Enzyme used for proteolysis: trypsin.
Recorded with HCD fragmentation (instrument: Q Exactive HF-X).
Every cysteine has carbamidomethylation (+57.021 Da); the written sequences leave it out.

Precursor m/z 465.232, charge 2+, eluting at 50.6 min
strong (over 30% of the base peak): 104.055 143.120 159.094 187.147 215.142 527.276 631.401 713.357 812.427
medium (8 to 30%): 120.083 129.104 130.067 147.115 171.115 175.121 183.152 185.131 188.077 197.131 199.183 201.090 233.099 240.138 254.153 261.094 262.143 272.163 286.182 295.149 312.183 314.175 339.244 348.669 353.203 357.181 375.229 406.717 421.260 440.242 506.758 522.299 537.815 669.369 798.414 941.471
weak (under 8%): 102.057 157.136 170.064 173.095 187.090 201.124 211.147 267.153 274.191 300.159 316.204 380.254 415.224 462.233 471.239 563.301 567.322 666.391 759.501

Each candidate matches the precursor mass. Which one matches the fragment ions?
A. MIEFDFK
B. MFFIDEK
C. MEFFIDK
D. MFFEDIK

Which one? C, MEFFIDK. b and y ions with a match: 2 for A, 2 for B, 7 for C and 3 for D.

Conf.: near certain
Assignments: 147.115 is y1, 262.143 is y2, 375.229 is y3, 522.299 is y4, 669.369 is y5, 798.414 is y6, 261.094 is b2, 129.104 is y1-H2O, 233.099 is a2, 102.057 is immonium E, 104.055 is immonium M, 120.083 is immonium F